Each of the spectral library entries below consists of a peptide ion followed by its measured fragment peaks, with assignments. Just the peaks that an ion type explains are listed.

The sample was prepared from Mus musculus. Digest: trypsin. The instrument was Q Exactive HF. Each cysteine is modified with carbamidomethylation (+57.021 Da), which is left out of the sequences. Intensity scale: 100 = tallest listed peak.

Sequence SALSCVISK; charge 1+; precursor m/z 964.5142
129.103 83 y1-H2O
133.043 42 immonium C(cam)
147.113 50 y1
159.076 56 b2
234.146 92 y2
272.160 100 b3
341.183 60 b4-H2O
347.138 86 internal SCV
347.229 80 y3
359.192 54 b4
446.297 27 y4
501.212 56 b5-H2O
600.280 32 b6-H2O
693.359 26 y6
Probability: 99%

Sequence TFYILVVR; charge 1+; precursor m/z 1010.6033
120.081 12 immonium F
136.076 24 immonium Y
175.119 65 y1
199.181 5 internal IL-CO
213.161 5 internal LV
221.129 7 a2
227.175 6 internal IL
249.123 29 b2
249.161 5 internal YI-CO
277.154 8 internal YI
390.239 7 internal YIL
412.187 100 b3
469.315 8 y4-NH3
497.278 6 a4
507.259 7 b4-H2O
525.271 62 b4
610.359 10 a5
620.341 31 b5-H2O
638.357 39 b5
719.418 10 b6-H2O
737.417 8 b6
993.583 6 precursor-NH3
Probability: 99%

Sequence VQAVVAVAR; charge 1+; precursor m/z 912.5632
112.087 5 immonium R-NH3
171.113 14 internal AV
175.119 52 y1
200.103 7 internal QA
228.135 45 b2
242.150 5 internal AVA
246.157 9 y2
270.181 28 internal AVV
299.171 100 b3
341.218 28 internal AVVA
369.250 10 internal VVAV
381.214 16 b4-NH3
398.240 70 b4
416.259 10 y4
497.312 15 b5
498.302 10 y5-NH3
515.329 8 y5
551.322 8 b6-NH3
568.345 42 b6
Probability: 98%

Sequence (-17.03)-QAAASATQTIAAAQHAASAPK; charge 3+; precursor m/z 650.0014
101.071 42 immonium Q
110.072 19 immonium H
129.102 70 y1-H2O
147.113 45 y1
155.083 23 a2
187.144 61 internal TI-CO
212.103 69 internal TQ-H2O
215.140 27 internal TI
226.119 74 a3
230.113 79 internal TQ
244.166 88 y2
254.114 100 b3
297.156 60 a4
325.151 28 b4
394.174 46 b5-H2O
412.185 22 b5
473.273 20 y5
544.309 28 y6
681.369 74 y7
880.460 27 y9
951.494 69 y10
1022.536 82 y11
1135.620 31 y12
Probability: 99%